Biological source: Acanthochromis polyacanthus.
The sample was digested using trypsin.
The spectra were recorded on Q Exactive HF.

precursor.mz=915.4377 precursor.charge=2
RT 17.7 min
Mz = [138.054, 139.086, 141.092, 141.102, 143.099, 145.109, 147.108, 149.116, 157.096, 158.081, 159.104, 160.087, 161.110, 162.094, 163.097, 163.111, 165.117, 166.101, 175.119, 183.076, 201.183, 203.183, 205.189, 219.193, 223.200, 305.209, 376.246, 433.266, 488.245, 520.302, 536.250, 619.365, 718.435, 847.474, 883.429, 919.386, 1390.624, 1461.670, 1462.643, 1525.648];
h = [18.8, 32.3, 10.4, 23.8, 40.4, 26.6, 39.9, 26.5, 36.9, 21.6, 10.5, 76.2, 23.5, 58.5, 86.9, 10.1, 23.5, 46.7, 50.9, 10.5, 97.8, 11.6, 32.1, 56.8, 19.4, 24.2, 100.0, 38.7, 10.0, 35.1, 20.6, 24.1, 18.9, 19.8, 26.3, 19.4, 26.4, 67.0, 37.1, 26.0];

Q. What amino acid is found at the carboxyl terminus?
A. Arginine, written R.

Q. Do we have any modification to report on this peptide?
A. Reportable modification: yes; an iTRAQ 8-plex tag on the N-terminus and oxidation on M7.

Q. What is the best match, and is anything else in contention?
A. (itraq8)-AGSVVEM(ox)QGDEMTR - high, 95%

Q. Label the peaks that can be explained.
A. 175.119 = y1, 305.209 = intact tag, 376.246 = b1, 433.266 = b2, 520.302 = b3, 536.250 = y4, 619.365 = b4, 718.435 = b5, 847.474 = b6, 883.429 = p-64(2+), 919.386 = y8-64

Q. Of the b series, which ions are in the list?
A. b1, b2, b3, b4, b5 and b6.

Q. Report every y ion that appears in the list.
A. y1 and y4.